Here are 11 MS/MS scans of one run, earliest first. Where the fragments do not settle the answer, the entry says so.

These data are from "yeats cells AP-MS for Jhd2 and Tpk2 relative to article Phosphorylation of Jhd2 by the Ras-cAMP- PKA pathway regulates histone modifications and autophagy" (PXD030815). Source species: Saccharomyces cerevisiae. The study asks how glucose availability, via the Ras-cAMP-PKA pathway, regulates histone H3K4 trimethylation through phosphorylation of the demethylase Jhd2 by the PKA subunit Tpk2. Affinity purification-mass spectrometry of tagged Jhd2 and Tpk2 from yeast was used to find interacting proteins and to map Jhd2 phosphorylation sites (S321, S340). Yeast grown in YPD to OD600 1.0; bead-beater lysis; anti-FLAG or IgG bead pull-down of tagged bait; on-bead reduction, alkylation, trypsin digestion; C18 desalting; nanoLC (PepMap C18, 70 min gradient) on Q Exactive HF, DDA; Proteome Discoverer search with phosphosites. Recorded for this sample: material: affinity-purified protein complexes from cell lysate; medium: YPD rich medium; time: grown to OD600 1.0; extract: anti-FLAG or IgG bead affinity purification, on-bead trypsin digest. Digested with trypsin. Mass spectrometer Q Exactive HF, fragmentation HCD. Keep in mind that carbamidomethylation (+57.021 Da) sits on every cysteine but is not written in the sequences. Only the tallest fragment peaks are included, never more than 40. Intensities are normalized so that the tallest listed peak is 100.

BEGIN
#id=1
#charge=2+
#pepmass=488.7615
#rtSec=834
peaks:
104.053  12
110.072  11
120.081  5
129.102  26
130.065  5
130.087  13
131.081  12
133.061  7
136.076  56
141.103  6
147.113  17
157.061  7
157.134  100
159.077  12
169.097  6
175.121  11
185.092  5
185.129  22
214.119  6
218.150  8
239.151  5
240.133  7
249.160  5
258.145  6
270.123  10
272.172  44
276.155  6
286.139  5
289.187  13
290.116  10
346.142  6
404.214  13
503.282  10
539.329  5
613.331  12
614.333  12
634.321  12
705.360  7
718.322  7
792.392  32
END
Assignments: {"104.05": "M immonium", "129.10": "y1-H2O+", "130.09": "y1-NH3+", "131.08": "internal SA-CO", "147.11": "y1+", "157.13": "a2+", "159.08": "internal SA", "185.13": "b2+", "218.15": "y2+", "286.14": "internal VDA", "289.19": "y3+", "290.12": "internal SAM", "346.14": "internal MVD", "404.21": "y4+", "503.28": "y5+", "634.32": "y6+", "705.36": "y7+", "792.39": "y8+"}
Rank 1: AISAMVDAAK, probability 99%

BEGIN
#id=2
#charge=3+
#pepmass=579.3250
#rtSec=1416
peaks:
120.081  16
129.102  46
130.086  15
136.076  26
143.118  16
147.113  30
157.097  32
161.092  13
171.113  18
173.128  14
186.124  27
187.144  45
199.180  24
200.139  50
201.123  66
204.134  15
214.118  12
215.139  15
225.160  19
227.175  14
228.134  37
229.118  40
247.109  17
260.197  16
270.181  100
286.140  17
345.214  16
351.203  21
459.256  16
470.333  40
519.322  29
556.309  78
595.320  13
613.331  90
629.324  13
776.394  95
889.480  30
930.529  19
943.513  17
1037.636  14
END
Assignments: {"129.10": "y1-H2O+", "130.09": "y1-NH3+", "147.11": "y1+", "187.14": "y3++", "201.12": "a2+", "229.12": "b2+", "260.20": "y2+", "286.14": "b3+", "470.33": "y4+", "519.32": "y9++", "1037.64": "y9+"}
Rank 1: VEGLANDPENKVPLIK, probability 90%

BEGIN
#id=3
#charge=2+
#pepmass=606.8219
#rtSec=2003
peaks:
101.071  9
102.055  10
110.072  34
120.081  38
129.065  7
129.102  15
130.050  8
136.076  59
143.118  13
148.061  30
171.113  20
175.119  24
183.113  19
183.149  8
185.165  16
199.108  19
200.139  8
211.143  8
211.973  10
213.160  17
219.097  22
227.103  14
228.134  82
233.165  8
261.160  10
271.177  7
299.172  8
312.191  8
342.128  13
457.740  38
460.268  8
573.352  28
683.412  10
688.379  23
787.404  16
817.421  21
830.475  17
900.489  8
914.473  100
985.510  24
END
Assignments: {"101.07": "a2+", "102.06": "E immonium", "129.07": "b2+", "143.12": "internal AV-CO", "171.11": "internal AV", "175.12": "y1+", "199.11": "internal PE-CO", "200.14": "a3+", "227.10": "internal PE", "228.13": "b3+", "271.18": "a4+", "299.17": "b4+", "342.13": "internal PED", "457.74": "y7++", "460.27": "y3+", "573.35": "y4+", "688.38": "y5+", "817.42": "y6+", "914.47": "y7+", "985.51": "y8+"}
Rank 1: GAVAPEDIWVR, probability 99%

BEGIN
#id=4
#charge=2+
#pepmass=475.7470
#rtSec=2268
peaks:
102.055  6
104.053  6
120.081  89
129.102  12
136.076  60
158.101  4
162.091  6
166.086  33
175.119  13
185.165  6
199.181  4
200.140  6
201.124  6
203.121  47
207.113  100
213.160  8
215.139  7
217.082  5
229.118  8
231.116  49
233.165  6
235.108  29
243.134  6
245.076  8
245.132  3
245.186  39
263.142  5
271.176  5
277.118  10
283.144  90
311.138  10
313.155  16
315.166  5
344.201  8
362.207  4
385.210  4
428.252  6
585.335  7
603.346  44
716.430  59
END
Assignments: {"102.06": "E immonium", "120.08": "F immonium", "166.09": "y1+", "200.14": "b2+", "277.12": "y2-H2O+", "315.17": "b3+", "428.25": "b4+"}
Rank 1: AKDILDEF, probability 80%

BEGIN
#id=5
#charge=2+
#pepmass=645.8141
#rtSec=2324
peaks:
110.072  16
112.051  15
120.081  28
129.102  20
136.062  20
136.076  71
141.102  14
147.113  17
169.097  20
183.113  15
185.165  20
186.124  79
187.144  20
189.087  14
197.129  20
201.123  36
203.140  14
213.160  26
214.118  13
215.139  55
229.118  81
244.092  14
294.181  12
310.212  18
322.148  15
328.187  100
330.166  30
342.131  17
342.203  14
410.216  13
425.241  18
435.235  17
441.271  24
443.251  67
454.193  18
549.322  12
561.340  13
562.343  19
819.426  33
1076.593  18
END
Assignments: {"120.08": "F immonium", "129.10": "y1-H2O+", "147.11": "y1+", "244.09": "b2+", "294.18": "y2+", "410.22": "y7++", "454.19": "b4-H2O+", "819.43": "y7+"}
Rank 1: QDLDPEDIAFK, probability 75%

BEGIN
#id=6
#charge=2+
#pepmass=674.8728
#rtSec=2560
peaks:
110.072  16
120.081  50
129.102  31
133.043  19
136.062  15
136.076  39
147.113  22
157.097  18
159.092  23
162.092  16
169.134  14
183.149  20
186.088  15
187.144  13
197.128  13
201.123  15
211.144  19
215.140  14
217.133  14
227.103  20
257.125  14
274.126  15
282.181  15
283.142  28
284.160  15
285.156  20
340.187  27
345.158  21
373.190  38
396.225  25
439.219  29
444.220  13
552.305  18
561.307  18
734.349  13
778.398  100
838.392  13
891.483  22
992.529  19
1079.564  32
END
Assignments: {"129.10": "a2+", "136.08": "Y immonium", "147.11": "y1+", "157.10": "b2+", "340.19": "internal LPE", "439.22": "y3+", "552.31": "y4+", "778.40": "y6+", "891.48": "y7+", "992.53": "y8+", "1079.56": "y9+"}
Rank 1: VGLSTLPEIYEK, probability 99%

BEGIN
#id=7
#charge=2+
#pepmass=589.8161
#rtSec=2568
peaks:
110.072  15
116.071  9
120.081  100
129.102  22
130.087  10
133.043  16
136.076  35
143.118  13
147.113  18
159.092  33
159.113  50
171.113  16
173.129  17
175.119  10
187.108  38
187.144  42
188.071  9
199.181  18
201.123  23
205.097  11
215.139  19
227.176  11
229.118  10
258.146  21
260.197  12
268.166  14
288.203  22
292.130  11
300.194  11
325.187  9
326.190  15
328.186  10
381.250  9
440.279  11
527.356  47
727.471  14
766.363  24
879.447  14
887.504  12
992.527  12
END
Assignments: {"120.08": "F immonium", "129.10": "y1-H2O+", "130.09": "y1-NH3+", "147.11": "y1+", "159.11": "a2+", "187.11": "b2+", "258.15": "y2-H2O+", "300.19": "b3+", "766.36": "y6+", "879.45": "y7+", "992.53": "y8+"}
Rank 1: SVLLFDEVEK, probability 70%

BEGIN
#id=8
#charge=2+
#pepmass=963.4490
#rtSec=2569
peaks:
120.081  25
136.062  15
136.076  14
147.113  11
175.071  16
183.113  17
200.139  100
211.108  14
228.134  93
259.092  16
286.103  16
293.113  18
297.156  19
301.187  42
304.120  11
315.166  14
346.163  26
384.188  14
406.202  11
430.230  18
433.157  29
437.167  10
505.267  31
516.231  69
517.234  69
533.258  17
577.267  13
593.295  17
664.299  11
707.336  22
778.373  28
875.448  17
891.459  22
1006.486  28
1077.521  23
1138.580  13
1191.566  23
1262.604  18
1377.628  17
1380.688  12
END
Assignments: {"120.08": "F immonium", "136.08": "Y immonium", "147.11": "y1+", "175.07": "internal SS", "200.14": "a2+", "211.11": "b2-NH3+", "228.13": "b2+", "293.11": "internal YE", "297.16": "b3-H2O+", "301.19": "y3+", "315.17": "b3+", "384.19": "b4-H2O+", "430.23": "y4+", "437.17": "internal SSFD", "593.30": "y5+", "664.30": "b6+", "707.34": "y6+", "778.37": "y7+", "891.46": "y8+", "1006.49": "y9+", "1077.52": "y10+", "1191.57": "y11+", "1262.60": "y12+", "1377.63": "y13+"}
Rank 1: NLSSFDANADLANYEGPK, probability 99%

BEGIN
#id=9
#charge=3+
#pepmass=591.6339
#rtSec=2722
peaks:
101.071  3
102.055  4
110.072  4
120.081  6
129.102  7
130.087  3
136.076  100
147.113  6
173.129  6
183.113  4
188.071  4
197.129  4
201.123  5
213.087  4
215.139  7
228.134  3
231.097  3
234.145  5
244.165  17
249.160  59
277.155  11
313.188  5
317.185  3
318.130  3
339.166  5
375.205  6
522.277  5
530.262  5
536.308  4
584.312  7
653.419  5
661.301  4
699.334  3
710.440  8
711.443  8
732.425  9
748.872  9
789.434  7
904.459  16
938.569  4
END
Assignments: {"102.06": "E immonium", "120.08": "F immonium", "129.10": "y1-H2O+", "130.09": "y1-NH3+", "136.08": "Y immonium", "147.11": "y1+", "234.15": "y2+", "249.16": "a2+", "277.16": "b2+", "584.31": "y10++", "699.33": "y12++", "748.87": "y13++"}
Rank 1: YLVDDLRPEFAGYSK, probability 80%

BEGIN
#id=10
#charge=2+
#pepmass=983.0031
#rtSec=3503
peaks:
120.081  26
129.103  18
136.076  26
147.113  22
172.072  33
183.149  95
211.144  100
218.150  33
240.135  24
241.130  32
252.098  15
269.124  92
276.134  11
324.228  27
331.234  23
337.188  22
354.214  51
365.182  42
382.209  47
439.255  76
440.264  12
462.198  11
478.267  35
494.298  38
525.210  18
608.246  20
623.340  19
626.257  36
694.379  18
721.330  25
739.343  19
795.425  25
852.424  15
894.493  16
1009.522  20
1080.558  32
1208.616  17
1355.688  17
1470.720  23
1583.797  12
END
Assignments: {"120.08": "F immonium", "129.10": "y1-H2O+", "136.08": "Y immonium", "147.11": "y1+", "172.07": "b2+", "183.15": "internal PL-CO", "211.14": "internal PL", "218.15": "y2+", "241.13": "a3+", "252.10": "b3-NH3+", "269.12": "b3+", "276.13": "internal FQ", "324.23": "internal PLL", "331.23": "y3+", "354.21": "a4+", "365.18": "b4-NH3+", "382.21": "b4+", "439.26": "internal PLLD", "462.20": "internal DFQA", "478.27": "b5-NH3+", "494.30": "y4+", "623.34": "y5+", "694.38": "y6+", "795.43": "y7+", "894.49": "y8+", "1009.52": "y9+", "1080.56": "y10+", "1208.62": "y11+", "1355.69": "y12+", "1470.72": "y13+", "1583.80": "y14+"}
Rank 1: GNPLLDFQADVTAEYLAK, probability 99%

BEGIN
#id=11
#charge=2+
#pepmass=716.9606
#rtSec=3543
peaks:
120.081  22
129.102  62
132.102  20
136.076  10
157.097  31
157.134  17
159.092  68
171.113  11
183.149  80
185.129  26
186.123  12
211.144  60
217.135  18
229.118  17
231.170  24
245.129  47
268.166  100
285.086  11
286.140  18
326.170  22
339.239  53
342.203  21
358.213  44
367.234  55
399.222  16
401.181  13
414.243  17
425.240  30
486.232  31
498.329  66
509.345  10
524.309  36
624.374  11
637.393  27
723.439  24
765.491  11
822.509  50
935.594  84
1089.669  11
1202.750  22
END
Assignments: {"132.10": "y1+", "171.11": "b2+", "231.17": "y2+", "268.17": "internal PIG", "326.17": "internal PLD", "339.24": "internal KPL", "367.23": "internal PIGV", "425.24": "internal PLDV", "498.33": "y5+", "509.35": "b5+", "524.31": "internal PLDVV", "624.37": "b6+", "637.39": "internal PLDVVI", "723.44": "b7+", "822.51": "b8+", "935.59": "b9+", "1202.75": "b12+"}
Rank 1: LGKPLDVVIPIGVL, probability 99%